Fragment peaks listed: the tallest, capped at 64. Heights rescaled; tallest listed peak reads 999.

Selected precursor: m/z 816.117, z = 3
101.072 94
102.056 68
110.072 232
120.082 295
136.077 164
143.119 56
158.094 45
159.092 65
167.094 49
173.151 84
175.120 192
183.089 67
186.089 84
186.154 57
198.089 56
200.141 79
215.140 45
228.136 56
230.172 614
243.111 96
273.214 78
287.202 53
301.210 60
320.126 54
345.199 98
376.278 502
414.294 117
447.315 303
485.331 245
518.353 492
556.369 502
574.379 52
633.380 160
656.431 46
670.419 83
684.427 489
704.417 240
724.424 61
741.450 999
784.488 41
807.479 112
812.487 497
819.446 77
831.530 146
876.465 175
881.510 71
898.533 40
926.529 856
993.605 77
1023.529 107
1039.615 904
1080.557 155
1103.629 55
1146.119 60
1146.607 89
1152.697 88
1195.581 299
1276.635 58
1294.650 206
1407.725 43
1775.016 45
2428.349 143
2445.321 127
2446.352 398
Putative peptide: [+229.1629]-ALAAQGANIIVN[+0.9840]GFGDADAAK[+229.1629] (99%)
Modifications: a TMT 6/10/11-plex tag on the N-terminus, deamidation on N12 and a TMT 6/10/11-plex tag on K21 | Molecular formula: C102[13C]8H178N26[15N]2O34 | Intensity explained: 80% | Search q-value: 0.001 | Protein match: D-beta-hydroxybutyrate dehydrogenase (hbdH1, Q9X6U2) | Position in protein: 23-43 | Organism: Cupriavidus necator
Annotated peaks:
mz,ion
101.072,imm. Q
120.082,imm. F
158.094,QG-CO internal
186.089,QG internal
200.141,NI-CO internal
228.136,NI internal
230.172,intact tag
243.111,GAN internal
273.214,a1
301.210,b1
320.126,N[+0.9840]GF internal
376.278,y1
414.294,b2
447.315,y2
485.331,b3
518.353,y3
556.369,b4
633.380,y4
656.431,a5
684.427,b5
704.417,y5
724.424,b6-NH3
741.450,b6
784.488,a7
812.487,b7
819.446,y6
876.465,y7
898.533,a8
926.529,b8
1023.529,y8
1039.615,b9
1080.557,y9
1152.697,b10
1195.581,y10
1276.635,y11-H2O
1294.650,y11
2446.352,precursor

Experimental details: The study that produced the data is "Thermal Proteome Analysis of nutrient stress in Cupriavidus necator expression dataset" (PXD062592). organism=Cupriavidus necator H16. The sample: strain: H16; material: cells. The protease here was trypsin. Measured on Q Exactive. Multiply charged fragments may be listed at their singly charged m/z, since the data were charge-deconvoluted.